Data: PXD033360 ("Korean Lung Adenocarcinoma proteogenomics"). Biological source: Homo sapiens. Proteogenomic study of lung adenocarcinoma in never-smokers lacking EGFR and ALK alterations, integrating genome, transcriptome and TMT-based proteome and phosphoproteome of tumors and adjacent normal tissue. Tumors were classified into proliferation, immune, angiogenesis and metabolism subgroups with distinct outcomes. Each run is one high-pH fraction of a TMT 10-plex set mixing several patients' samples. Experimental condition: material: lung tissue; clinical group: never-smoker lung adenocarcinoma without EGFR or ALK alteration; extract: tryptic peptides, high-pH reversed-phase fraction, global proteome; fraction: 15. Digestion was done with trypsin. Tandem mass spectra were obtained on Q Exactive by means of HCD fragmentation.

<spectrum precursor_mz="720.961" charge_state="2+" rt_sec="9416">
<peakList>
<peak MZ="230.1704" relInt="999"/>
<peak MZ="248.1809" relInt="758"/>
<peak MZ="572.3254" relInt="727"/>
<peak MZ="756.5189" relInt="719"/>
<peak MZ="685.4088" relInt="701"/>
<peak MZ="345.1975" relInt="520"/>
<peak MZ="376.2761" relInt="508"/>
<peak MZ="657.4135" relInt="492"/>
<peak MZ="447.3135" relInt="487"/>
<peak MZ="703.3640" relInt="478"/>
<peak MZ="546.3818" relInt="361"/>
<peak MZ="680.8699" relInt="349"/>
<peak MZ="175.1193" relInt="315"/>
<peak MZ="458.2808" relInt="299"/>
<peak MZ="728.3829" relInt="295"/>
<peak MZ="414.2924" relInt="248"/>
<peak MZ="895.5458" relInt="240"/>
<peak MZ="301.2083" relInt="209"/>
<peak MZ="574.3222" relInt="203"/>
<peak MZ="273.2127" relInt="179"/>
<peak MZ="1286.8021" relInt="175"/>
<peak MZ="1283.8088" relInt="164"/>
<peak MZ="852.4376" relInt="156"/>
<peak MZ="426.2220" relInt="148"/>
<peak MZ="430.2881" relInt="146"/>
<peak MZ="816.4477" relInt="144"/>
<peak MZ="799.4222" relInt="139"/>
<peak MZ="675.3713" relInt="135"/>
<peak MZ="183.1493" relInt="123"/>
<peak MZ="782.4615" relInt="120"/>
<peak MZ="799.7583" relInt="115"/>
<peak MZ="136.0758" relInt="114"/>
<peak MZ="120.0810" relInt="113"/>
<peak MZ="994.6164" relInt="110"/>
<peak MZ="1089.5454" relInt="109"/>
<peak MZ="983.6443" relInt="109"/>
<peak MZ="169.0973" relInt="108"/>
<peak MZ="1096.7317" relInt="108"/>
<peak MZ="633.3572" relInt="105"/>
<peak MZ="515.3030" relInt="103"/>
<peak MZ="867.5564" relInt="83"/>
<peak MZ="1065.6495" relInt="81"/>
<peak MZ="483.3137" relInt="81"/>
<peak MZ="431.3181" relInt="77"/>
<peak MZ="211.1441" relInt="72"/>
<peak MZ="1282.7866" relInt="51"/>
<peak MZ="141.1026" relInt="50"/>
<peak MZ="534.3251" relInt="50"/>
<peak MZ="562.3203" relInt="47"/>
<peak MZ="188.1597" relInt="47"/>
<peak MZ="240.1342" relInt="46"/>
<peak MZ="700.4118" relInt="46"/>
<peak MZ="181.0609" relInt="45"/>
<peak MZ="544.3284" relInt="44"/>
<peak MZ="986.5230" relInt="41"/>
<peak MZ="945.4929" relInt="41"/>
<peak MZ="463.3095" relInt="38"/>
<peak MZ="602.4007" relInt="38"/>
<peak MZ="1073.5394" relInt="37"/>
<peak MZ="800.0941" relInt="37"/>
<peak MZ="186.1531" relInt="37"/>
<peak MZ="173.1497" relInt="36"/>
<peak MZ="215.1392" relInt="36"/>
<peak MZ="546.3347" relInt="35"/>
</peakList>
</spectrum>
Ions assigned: 376.28 [y1 +K(tmt)]; 447.31 [y2 +A]; 546.38 [y3 +V]; 756.52 [y5 +PI]; 983.64 [y8 +GGL]; 1096.73 [y9 +L]; 345.20 [b1 +(tmt)-D]; 458.28 [b2 +L]; 515.30 [b3 +G]; 572.33 [b4 +G]; 685.41 [b5 +L]; 782.46 [b6 +P]; 895.55 [b7 +I]; 994.62 [b8 +V]; 1065.65 [b9 +A]; 430.29 [a2]; 544.33 [a4]; 657.41 [a5]; 867.56 [a7]; 183.15 [LP-CO internal]; 211.14 [LP internal]; 230.17 [tag ion]
Candidate sequences:
1) (tmt)-DLGGLPIVAK(tmt) (99%)
Bonds covered: 9 of 9 | Taxon: Homo sapiens | Order not fixed by the main ion series: none